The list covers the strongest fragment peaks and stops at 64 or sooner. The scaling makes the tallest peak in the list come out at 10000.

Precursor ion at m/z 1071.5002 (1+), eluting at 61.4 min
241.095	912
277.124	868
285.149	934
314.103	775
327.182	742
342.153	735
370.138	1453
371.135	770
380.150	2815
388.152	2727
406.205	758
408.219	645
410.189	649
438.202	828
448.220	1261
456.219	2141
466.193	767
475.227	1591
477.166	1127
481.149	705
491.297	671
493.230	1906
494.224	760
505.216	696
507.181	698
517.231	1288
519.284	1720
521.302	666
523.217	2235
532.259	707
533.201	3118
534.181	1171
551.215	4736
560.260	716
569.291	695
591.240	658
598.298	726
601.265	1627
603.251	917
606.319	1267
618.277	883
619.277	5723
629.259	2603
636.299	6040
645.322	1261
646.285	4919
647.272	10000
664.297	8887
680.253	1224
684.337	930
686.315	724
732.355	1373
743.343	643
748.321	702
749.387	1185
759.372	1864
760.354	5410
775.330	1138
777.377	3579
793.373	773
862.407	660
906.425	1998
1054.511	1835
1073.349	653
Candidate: GNSEYLIEF (0.99)
Error: +0.8 ppm
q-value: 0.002
From protein: Cingulin-like protein 1 (CGNL1, Q0VF96)
Position in protein: 399-407
Taxon: Homo sapiens
Ion assignments: y3 at 408.219, y4 at 521.302, b4 at 388.152, b5 at 551.215, b6 at 664.297, b7 at 777.377, b8 at 906.425, y2-H2O at 277.124, b4-H2O at 370.138, b5-H2O at 533.201, b5-NH3 at 534.181, b6-H2O at 646.285, b6-NH3 at 647.272, b7-H2O at 759.372, b7-NH3 at 760.354, a5 at 523.217, a6 at 636.299, a7 at 749.387, prec-NH3 at 1054.511, int(SEY) at 380.150, int(EYL) at 406.205, int(SEYL) at 493.230, int(EYLI) at 519.284, b4-H2O isotope at 371.135

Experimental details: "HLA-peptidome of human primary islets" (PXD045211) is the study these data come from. Biological source: Homo sapiens. The sample: material: pancreatic islets; clinical group: non-diabetic donor; treatment: none (untreated); extract: HLA class I-bound peptides (W6/32 immunoprecipitation). The analysis was done without digesting the sample with a protease. The instrument was timsTOF SCP.